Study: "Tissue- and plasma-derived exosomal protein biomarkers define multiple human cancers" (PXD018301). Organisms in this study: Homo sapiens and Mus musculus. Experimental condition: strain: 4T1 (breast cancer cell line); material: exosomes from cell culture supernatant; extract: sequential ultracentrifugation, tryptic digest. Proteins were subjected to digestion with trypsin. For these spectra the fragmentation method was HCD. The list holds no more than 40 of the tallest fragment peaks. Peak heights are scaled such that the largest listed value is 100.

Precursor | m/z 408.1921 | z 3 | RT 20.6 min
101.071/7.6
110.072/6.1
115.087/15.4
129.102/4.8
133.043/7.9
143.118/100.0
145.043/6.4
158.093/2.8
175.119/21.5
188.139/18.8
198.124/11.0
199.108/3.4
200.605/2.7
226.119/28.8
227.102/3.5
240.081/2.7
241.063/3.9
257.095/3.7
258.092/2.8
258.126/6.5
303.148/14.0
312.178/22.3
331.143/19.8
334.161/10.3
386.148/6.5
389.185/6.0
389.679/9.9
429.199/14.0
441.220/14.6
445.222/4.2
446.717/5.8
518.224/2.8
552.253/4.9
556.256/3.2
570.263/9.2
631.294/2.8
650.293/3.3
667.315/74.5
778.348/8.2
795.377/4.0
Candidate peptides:
#1 (cam)-IC(cam)PQPEEHR (probable)
Formula: C50H79N17O17S
Calculated mass: 1221.5561 Da
Intensity explained: 83%
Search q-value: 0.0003
From protein: Alpha-2-macroglobulin (A2M, Q7SIH1)
Position in protein: 690-698
Taxon: Bos taurus
Observed mass: 1221.554 Da
Annotation: 101.071 immonium Q, 110.072 immonium H, 133.043 immonium C(cam), 143.118 a1, 158.093 y1-NH3, 175.119 y1, 198.124 internal PQ-CO, 199.108 internal PE-CO, 226.119 internal PQ, 227.102 internal PE, 258.092 internal C(cam)P, 303.148 a2, 312.178 y2, 331.143 b2, 334.161 y5++, 386.148 internal C(cam)PQ, 389.185 y6-H2O++, 389.679 y6-NH3++, 441.220 y3, 446.717 y7++, 518.224 y8-NH3++, 552.253 y4-H2O, 556.256 b4, 570.263 y4, 650.293 y5-NH3, 667.315 y5, 778.348 y6-NH3, 795.377 y6